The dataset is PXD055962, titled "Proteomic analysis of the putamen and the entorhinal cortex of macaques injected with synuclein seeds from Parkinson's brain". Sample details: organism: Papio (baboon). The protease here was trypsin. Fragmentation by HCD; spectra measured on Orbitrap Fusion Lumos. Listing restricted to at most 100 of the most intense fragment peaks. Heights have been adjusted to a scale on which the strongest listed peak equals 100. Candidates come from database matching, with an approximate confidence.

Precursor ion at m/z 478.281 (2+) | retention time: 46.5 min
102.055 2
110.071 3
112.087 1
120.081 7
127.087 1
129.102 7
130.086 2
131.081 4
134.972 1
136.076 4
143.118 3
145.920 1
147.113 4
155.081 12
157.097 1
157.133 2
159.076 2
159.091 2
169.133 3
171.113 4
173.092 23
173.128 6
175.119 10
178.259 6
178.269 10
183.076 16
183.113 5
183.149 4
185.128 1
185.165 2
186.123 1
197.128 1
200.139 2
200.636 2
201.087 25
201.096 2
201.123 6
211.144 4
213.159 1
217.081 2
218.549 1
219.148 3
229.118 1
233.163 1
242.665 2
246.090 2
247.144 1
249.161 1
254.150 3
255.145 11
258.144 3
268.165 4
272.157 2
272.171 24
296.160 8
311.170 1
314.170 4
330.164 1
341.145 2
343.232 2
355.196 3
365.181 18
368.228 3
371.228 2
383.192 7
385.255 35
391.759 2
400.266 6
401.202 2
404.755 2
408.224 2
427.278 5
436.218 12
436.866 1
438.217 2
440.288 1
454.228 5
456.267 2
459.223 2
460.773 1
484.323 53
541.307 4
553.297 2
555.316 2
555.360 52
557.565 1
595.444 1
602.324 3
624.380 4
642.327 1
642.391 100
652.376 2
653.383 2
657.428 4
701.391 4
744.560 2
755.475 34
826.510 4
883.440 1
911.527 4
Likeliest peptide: EALSAVLPR - 0.99
Molecular formula: C42H74N12O13
Monoisotopic mass: 954.5498 Da
Intensity explained: 72%
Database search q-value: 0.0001
Protein: Phosphodiesterase (PDE2A, A0A2I3MVC2)
Observed mass: 954.547 Da
Residues whose order the peaks leave open: none
Explained peaks: y1 = 175.12, y2 = 272.17, y3 = 385.26, y4 = 484.32, y4^2 = 242.67, y5 = 555.36, y6 = 642.39, y7 = 755.48, y8 = 826.51, b2 = 201.09, b3 = 314.17, b4 = 401.20, y2-NH3 = 255.15, y3-NH3 = 368.23, y6-H2O = 624.38, y8-H2O^2 = 404.76, b2-H2O = 183.08, b3-H2O = 296.16, b4-H2O = 383.19, b5-H2O = 454.23, b6-H2O = 553.30, a1 = 102.06, a2 = 173.09, SA-CO internal = 131.08, AV-CO internal = 143.12, AL-CO internal = 157.13, SA internal = 159.08, AV internal = 171.11, LS-CO internal = 173.13, LS-H2O internal = 183.11, LP-CO internal = 183.15, AL internal = 185.13, VL-CO internal = 185.17, LS internal = 201.12, LP internal = 211.14, VL internal = 213.16, SAV internal = 258.14, LSAV internal = 371.23, immonium R-NH3 = 112.09